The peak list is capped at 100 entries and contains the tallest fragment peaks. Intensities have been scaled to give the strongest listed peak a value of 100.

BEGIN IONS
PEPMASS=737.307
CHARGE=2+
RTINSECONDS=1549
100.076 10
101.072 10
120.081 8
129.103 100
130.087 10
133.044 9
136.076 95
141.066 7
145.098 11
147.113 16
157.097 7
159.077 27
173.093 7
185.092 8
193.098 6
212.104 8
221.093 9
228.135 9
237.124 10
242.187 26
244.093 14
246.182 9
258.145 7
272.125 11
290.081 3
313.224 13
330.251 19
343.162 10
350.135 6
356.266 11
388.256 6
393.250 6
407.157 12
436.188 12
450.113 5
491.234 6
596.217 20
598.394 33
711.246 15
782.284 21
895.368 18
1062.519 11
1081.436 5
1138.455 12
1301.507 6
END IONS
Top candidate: ATYGE[Carbamidomethyl]LADC[Carbamidomethyl]C[Carbamidomethyl]EK (very likely) or [Carbamidomethyl]-ATYGELADC[Carbamidomethyl]C[Carbamidomethyl]EK (long shot)
The peaks do not settle the modification site.
Chemical formula: C59H92N16O24S2
Theoretical neutral mass: 1472.5912 Da
Explained intensity: 56%
Backbone bonds with an ion: 9 of 11
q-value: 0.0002
Protein: Albumin (ALB, P35747)
Order taken from the database: A1-T2, C10-E11
Assignments for the leading candidate: 147.113 is y1, 436.188 is y3, 596.217 is y4, 711.246 is y5, 782.284 is y6, 895.368 is y7, 1081.436 is y8, 1138.455 is y9, 1301.507 is y10, 173.093 is b2, 129.103 is y1-H2O, 130.087 is y1-NH3, 258.145 is y2-H2O, 145.098 is a2, 407.157 is int. YGE[Carbamidomethyl], 450.113 is int. C[Carbamidomethyl]C[Carbamidomethyl]E, 133.044 is immonium C(cam), 136.076 is immonium Y

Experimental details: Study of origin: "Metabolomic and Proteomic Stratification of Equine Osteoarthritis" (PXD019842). Organism: Equus caballus. Sample conditions: material: synovial fluid; extract: native (no depletion). Protein digestion was performed with trypsin. Instrument = Q Exactive.